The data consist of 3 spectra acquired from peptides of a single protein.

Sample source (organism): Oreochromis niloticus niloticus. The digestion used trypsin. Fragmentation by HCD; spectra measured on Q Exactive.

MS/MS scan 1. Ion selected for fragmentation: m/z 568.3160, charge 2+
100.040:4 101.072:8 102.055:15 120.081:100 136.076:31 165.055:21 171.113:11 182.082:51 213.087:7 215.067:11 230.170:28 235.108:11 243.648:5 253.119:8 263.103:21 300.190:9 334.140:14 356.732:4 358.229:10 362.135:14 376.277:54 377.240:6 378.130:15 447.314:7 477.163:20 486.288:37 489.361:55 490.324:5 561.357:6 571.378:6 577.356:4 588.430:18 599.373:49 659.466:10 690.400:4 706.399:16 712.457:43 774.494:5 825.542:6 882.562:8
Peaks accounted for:
immonium F	120.081
y(2)	489.361
y(1)	376.277
tag ion	230.170
internal DF	263.103
b(4)	477.163
y(3)	588.430
internal DFD	378.130
b(3)	362.135
a(3)	334.140
b(2)	215.067
internal DF-CO	235.108
internal AV	171.113
y(4)	659.466
y(5)	774.494
b(1)	100.040
Plausible peptides: {"(+42.01)-GDFDAVLK(+229.16)": "99%"}

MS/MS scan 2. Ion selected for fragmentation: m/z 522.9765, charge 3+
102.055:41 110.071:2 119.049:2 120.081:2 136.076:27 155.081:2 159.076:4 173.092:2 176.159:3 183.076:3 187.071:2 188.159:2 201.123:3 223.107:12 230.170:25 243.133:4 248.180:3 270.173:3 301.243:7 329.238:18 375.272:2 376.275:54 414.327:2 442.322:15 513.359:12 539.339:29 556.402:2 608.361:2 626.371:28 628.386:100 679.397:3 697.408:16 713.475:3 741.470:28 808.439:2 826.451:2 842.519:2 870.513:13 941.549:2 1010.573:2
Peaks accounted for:
b(4)	628.386
y(1)	376.275
immonium E	102.055
y(2)	539.339
y(3)	626.371
b(5)	741.470
immonium Y	136.076
tag ion	230.170
b(1)	329.238
y(4)	697.408
b(2)	442.322
b(6)	870.513
b(3)	513.359
a(1)	301.243
internal LE	243.133
internal AS	159.076
y(4)-H2O	679.397
a(5)	713.475
y(2)(2+)	270.173
a(6)	842.519
y(5)-H2O	808.439
y(5)	826.451
internal AD	187.071
a(2)	414.327
b(8)-H2O	1010.573
y(3)-H2O	608.361
b(7)	941.549
Plausible peptides: {"(+229.16)-VIADLEASYK(+229.16)": "99%"}

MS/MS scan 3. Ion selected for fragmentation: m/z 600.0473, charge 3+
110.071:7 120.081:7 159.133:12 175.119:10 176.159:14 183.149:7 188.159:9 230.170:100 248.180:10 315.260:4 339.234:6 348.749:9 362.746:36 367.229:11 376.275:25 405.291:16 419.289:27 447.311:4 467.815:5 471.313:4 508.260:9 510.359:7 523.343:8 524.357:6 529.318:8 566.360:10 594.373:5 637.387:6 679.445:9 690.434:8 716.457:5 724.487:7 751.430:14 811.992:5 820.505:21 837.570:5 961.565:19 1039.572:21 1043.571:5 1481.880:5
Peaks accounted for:
tag ion	230.170
b(2)(2+)	362.746
b(3)(2+)	419.289
y(1)	376.275
y(6)	961.565
y(4)	751.430
b(1)	367.229
y(7)-NH3(2+)	529.318
y(2)	523.343
immonium H	110.071
b(2)	724.487
immonium F	120.081
y(3)	637.387
a(1)	339.234
b(5)(2+)	524.357
b(3)	837.570
y(8)(2+)	716.457
b(4)(2+)	467.815
precursor-NH3(3+)	594.373
Plausible peptides: {"(+229.16)-HK(+229.16)IPINNFK(+229.16)": "99%"}

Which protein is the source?
Myoglobin (mb, A0A669BDX9).

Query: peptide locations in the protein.
GDFDAVLK (53-60), HKIPINNFK (144-152), VIADLEASYK (183-192).

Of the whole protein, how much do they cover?
covered=27; length=198 residues; coverage=14%